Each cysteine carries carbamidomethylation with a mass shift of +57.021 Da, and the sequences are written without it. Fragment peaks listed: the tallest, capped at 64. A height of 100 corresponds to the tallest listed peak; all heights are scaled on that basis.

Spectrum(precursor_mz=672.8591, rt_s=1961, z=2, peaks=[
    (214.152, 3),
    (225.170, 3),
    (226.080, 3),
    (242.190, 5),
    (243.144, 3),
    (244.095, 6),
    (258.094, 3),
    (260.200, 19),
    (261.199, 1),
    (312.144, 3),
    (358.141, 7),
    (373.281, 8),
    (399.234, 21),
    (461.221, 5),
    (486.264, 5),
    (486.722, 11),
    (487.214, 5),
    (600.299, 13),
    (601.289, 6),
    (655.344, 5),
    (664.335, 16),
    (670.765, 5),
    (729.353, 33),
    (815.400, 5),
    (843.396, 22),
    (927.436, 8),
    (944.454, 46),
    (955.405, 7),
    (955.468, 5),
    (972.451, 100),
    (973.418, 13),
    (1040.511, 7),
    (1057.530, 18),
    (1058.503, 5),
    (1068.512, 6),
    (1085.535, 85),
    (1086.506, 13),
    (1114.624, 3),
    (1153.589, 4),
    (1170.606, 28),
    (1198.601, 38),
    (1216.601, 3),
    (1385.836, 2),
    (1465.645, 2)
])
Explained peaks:
972.45 → b8
1085.54 → b9
1198.60 → b10
729.35 → b6
1170.61 → y10-H2O
843.40 → b7
399.23 → b3
260.20 → y2
1057.53 → y9-H2O
664.34 → parent-NH3²⁺
600.30 → b5
486.72 → b8²⁺
373.28 → y3
955.41 → b8-NH3
244.10 → internal NE
1068.51 → b9-NH3
815.40 → a7
486.26 → b4
1058.50 → y9-NH3
Potential peptides:
- RLESNENELLK: high, 99%
Chemical formula: C56H97N17O21 | Theoretical neutral mass: 1343.7045 Da | Precursor mass error: -0.6 ppm | Share of listed intensity explained: 73% | Cleavages seen: 8 of 10 | Source protein: Caveolae associated protein 1 (LOC110491691, A0A060WEH2) | Taxon: Oncorhynchus mykiss | Order taken from the database: R1-E3

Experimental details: Sample organism: Oncorhynchus mykiss. Conditions of this sample: material: posterior intestinal mucosa; treatment: Yersinia ruckeri biotype 1 (CSF007-82) bath exposure; time: 3 days post exposure; extract: FASP tryptic digest. The enzyme used for digestion was trypsin. Mass spectrometer used: TripleTOF 5600.